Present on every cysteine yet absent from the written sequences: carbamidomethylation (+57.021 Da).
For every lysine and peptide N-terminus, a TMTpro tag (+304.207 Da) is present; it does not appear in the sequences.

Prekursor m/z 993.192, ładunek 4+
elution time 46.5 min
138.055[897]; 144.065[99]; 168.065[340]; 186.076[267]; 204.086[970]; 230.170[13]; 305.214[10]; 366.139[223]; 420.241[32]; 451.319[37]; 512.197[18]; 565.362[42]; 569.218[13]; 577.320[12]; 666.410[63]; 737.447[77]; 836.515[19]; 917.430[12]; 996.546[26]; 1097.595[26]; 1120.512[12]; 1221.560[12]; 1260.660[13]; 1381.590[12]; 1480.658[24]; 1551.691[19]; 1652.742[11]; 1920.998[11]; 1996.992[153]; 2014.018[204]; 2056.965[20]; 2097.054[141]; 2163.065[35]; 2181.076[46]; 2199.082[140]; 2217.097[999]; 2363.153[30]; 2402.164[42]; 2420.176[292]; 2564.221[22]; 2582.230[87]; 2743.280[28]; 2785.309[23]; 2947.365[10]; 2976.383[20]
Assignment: DYGNYTCVATNK, glycosylated (about 1956 Da of glycan, composition uncertain) (90%)
Precursor neutral mass: 3968.739 Da
Fragment assignments:
138.06	HexNAc fragment
144.07	HexNAc fragment
168.07	HexNAc-2H2O
186.08	HexNAc-H2O
204.09	HexNAc
305.21	intact tag
366.14	HexHexNAc
420.24	b1
451.32	y1
512.20	HexHexNAcFuc
565.36	y2
666.41	y3
737.45	y4
836.52	y5
917.43	b5
996.55	y6
1097.60	y7
1260.66	y8
2014.02	Y0
2217.10	Y1
2363.15	Y1+Fuc
2420.18	Y2
2582.23	Y3

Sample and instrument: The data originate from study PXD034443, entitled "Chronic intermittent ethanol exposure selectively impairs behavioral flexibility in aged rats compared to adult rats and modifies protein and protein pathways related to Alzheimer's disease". Species: Rattus norvegicus. Experimental condition: material: hippocampus; time: young adult (8 weeks old at start); tmt mix: ethanol gavage and water gavage rats; fraction: 23. Enzyme used for proteolysis: trypsin. Recorded on Q Exactive HF.